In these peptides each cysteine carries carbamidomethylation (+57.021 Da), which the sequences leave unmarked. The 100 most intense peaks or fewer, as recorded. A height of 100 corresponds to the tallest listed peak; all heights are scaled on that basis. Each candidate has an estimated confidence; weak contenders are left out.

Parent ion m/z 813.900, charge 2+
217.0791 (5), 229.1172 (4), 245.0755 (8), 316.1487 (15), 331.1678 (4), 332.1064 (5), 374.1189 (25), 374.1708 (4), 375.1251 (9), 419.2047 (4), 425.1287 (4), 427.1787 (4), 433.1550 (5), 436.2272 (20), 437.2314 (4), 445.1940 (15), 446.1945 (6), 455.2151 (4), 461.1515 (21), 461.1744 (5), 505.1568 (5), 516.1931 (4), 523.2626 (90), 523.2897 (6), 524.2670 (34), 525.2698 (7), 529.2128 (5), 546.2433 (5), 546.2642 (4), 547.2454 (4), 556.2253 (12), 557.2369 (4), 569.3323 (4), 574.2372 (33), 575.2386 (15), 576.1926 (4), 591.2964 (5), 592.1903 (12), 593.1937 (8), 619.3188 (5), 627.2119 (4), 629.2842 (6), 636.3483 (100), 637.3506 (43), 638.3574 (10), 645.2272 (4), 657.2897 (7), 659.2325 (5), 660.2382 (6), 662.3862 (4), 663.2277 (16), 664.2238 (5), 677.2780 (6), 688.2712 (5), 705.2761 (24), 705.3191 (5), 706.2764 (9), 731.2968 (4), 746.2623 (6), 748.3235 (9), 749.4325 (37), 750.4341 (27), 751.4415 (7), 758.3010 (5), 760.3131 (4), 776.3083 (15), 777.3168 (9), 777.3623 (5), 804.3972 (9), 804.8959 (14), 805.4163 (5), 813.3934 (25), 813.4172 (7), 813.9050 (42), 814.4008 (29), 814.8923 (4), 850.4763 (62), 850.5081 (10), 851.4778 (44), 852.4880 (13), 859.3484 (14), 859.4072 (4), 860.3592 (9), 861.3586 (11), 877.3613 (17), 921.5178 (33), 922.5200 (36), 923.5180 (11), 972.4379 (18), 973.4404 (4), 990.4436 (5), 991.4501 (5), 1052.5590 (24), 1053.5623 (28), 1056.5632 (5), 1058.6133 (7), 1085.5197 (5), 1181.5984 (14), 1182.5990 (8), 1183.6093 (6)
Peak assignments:
- y_3 +FNR, 436.2272
- y_4 +S, 523.2626
- y_5 +L, 636.3483
- y_6 +I, 749.4325
- y_7 +T, 850.4763
- y_8 +A, 921.5178
- y_9 +M, 1052.5590
- y_10 +E, 1181.5984
- y_10++, 591.2964
- b_3 +LSD, 316.1487
- b_4 +E, 445.1940
- b_5 +E, 574.2372
- b_6 +M, 705.2761
- b_7 +A, 776.3083
- b_8 +T, 877.3613
- b_9 +I, 990.4436
- y_3-NH3, 419.2047
- y_5-NH3, 619.3188
- b_4-H2O, 427.1787
- b_5-H2O, 556.2253
- b_7-H2O, 758.3010
- b_8-H2O, 859.3484
- b_9-H2O, 972.4379
- b_10-H2O, 1085.5197
- a_5, 546.2433
- a_6, 677.2780
- a_7, 748.3235
- p-H2O++, 804.3972
- p-NH3++, 804.8959
- p++, 813.3934
- int(DE), 245.0755
- int(SDE), 332.1064
- int(DEE), 374.1189
- int(SDEE), 461.1515
- int(DEEM), 505.1568
- int(DEE) iso1, 375.1251
- y_3 iso1, 437.2314
- b_4 iso1, 446.1945
- y_4 iso1, 524.2670
- y_4 iso2, 525.2698
- a_5 iso1, 547.2454
- b_5 iso1, 575.2386
- y_5 iso1, 637.3506
- y_5 iso2, 638.3574
- b_6 iso1, 706.2764
- y_6 iso1, 750.4341
- y_6 iso2, 751.4415
- b_7 iso1, 777.3168
- y_7 iso1, 851.4778
- y_7 iso2, 852.4880
- b_8-H2O iso1, 860.3592
- y_8 iso1, 922.5200
- y_8 iso2, 923.5180
- b_9-H2O iso1, 973.4404
- b_9 iso1, 991.4501
- y_9 iso1, 1053.5623
- y_10 iso1, 1182.5990
- y_10 iso2, 1183.6093
First choice: LSDEEMATILSFNR picked at isotope +1 0.90
Calculated monoisotopic mass: 1624.7767 Da; Share of listed intensity explained: 78%; Bond coverage: 9 of 13; Stretches of unproven order: L1-D3, F12-R14

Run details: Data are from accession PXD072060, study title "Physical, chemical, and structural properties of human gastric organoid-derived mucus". Organisms in this study: Homo sapiens and Sus scrofa domesticus. Proteolytic enzyme: trypsin. Acquired on Bruker Daltonics timsTOF series.